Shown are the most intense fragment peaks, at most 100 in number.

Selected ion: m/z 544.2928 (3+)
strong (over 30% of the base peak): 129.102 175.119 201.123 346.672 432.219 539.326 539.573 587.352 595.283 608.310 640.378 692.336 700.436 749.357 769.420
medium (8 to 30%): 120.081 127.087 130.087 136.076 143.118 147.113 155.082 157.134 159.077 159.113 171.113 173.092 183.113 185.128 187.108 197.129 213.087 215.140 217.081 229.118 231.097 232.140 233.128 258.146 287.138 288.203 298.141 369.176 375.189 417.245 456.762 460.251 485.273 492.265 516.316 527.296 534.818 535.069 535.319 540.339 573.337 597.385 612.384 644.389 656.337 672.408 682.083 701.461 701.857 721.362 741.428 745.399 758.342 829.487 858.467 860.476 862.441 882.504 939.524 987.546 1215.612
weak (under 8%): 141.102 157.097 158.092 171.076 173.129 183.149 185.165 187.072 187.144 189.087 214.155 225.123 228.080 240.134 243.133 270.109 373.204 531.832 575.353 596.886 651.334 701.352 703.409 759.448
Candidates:
  LRDAALELGPYGAER, confident
Mods: none
Formula: C71H115N21O23
Mass error: +5.6 ppm
Matched intensity: 33%
Observed mass: 1629.857 Da
Residues the ladder does not order: L1-A5, G12-E14
Peak annotations:
mz,ion
175.119,y1
432.219,y4
595.283,y5
692.336,y6
346.672,y6++
749.357,y7
862.441,y8
527.296,b5
640.378,b6
769.420,b7
882.504,b8
939.524,b9
158.092,y1-NH3
287.138,y2-NH3
127.087,b2-NH3++
612.384,a6
741.428,a7
136.076,immonium Y

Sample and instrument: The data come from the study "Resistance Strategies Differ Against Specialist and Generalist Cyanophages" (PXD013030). Sample conditions: organism: Synechococcus; treatment: cyanophage infection. Cleavage enzyme: trypsin. Instrument: Q Exactive; fragmentation: HCD.